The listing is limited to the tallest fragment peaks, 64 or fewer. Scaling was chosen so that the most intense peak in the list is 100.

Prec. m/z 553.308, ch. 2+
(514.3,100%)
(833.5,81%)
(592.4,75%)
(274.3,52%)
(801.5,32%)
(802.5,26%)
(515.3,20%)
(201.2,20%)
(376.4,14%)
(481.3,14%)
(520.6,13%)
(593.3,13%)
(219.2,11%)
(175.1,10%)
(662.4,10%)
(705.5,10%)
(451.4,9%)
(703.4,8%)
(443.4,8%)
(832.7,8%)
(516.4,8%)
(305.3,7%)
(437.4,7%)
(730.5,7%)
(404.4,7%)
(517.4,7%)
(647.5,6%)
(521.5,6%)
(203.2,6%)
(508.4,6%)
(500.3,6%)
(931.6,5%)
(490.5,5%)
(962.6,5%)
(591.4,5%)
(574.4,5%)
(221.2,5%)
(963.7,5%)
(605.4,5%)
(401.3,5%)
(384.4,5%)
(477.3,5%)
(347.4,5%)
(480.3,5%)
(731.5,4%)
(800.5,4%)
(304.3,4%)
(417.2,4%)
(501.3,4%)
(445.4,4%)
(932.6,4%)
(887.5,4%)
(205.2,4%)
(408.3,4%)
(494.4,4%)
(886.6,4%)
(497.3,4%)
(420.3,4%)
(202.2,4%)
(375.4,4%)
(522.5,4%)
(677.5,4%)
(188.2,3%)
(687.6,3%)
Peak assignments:
175.1 y1
304.3 y2
401.3 y3
514.3 y4
730.5 y6
376.4 b1
477.3 b2
592.4 b3
705.5 b4
802.5 b5
931.6 b6
497.3 y4-NH3
574.4 b3-H2O
677.5 a4
515.3 y4 M+1
593.3 b3 M+1
932.6 b6 M+1
Sequences that fit:
1. (itraq8)-ATDLPER [98%]
Modifications: an iTRAQ 8-plex tag on the N-terminus | Monoisotopic mass: 1104.6082 Da | Bonds covered: 6 of 6 | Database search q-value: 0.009 | Neutral mass: 1104.601 Da | Stretches of unproven order: none

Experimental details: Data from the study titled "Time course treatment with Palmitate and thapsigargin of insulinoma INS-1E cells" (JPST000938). Sample from Rattus rattus. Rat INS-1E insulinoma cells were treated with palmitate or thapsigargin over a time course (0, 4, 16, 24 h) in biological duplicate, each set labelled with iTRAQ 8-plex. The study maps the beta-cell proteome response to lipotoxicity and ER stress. Experimental condition: material: INS-1E insulinoma cells; strain: INS-1E. Enzyme: trypsin. The mass spectrometer used was LTQ Orbitrap Velos, with CID as the fragmentation method. MS2 resolution: low (0.5 m/z tolerance).